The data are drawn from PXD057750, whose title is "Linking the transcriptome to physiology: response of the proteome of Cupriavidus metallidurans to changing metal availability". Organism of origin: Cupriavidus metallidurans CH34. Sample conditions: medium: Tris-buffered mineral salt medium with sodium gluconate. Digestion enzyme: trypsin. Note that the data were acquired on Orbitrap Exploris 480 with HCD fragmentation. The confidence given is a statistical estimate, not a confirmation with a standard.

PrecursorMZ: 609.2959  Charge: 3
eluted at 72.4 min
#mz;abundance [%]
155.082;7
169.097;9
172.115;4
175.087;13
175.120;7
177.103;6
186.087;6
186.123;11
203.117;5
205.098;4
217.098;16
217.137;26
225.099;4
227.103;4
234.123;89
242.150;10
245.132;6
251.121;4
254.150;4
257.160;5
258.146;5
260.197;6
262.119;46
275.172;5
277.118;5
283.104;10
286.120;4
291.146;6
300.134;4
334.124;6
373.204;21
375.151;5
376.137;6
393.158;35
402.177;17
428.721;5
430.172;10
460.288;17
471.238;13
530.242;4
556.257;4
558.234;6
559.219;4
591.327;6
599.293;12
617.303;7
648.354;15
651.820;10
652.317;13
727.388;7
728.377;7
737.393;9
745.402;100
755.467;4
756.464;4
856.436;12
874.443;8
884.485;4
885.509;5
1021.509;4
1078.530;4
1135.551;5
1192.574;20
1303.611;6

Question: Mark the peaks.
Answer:
745.402  y6
234.123  a2
262.119  b2
393.158  b3
217.137  int(MI-CO)
373.204  y6++
1192.574  y11
460.288  y3
648.354  y5
471.238  int(PGMK(+57.02))
652.317  y12-H2O++ 13C
599.293  int(PGMK(+57.02)Q)
856.436  y7-H2O
651.820  y12-H2O++
242.150  int(IQ)
874.443  y7
728.377  y6-NH3
155.082  int(PG)
186.087  int(QG)
245.132  int(MI)
376.137  b3-NH3
1303.611  y12-NH3
591.327  y4
177.103  int(GF-CO)
277.118  int(FE)
428.721  y7-H2O++
1135.551  y10
258.146  y2-NH3
257.160  y2-H2O
375.151  b3-H2O
275.172  y2
1078.530  y9
205.098  int(GF)
227.103  int(EP)
1021.509  y8
286.120  int(PGM)

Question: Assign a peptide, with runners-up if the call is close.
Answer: NFMIQGGGFEPGMK(+57.02)QK, probability 90%

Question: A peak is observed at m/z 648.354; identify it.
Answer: m/z 648.354 = y5; the last 5 residues (GMKQK), charge 1+.